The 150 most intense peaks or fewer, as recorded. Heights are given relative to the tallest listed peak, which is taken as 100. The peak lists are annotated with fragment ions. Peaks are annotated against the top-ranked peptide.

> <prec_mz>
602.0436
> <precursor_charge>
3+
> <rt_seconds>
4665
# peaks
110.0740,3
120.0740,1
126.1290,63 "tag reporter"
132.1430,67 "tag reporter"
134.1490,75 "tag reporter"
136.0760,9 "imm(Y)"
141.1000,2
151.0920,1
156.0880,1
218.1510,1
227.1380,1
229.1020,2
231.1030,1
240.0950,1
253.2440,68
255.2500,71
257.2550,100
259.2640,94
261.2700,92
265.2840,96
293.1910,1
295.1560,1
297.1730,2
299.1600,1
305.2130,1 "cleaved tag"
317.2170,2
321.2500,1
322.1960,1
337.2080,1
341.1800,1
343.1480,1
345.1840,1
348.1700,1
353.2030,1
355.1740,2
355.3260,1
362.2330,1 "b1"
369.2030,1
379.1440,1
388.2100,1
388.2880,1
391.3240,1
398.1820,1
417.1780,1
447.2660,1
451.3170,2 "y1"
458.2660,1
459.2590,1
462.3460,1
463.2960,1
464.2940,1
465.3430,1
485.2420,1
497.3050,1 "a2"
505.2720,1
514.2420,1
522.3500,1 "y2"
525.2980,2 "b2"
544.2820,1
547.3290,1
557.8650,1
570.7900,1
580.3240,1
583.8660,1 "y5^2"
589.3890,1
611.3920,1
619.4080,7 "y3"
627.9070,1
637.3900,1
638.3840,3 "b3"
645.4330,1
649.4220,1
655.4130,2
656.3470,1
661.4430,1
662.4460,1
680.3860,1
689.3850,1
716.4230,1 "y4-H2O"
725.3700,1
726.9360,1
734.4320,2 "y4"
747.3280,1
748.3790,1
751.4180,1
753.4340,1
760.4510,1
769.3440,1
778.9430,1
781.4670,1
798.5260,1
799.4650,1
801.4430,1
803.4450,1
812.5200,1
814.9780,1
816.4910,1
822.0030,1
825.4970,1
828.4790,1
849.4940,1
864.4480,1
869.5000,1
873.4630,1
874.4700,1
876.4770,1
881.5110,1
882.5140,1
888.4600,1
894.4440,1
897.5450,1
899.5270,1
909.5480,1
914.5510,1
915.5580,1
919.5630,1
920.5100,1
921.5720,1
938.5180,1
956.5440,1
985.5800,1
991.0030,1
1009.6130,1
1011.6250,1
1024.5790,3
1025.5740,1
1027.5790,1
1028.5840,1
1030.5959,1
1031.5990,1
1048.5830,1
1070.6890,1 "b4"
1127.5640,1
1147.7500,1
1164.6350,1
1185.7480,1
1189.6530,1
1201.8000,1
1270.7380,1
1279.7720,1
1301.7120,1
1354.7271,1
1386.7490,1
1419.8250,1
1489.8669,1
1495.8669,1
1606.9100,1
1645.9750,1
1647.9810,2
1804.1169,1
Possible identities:
1. (+304.21)-GYLK(+304.21)DPAK(+304.21) (0.90)
Modifications: a TMTpro tag on the N-terminus, a TMTpro tag on K4 and a TMTpro tag on K8; Elemental formula: C65[13C]21H141N13[15N]6O21; Calculated monoisotopic mass: 1803.1076 Da; Error: +0.8 ppm; Explained intensity: 28%; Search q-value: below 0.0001; Observed mass: 1803.109 Da; Residues the ladder does not order: none

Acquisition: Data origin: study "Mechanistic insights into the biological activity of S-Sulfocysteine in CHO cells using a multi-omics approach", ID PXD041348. Origin (species): Cricetulus griseus. Proteolysis: trypsin. Which instrument? timsTOF Pro.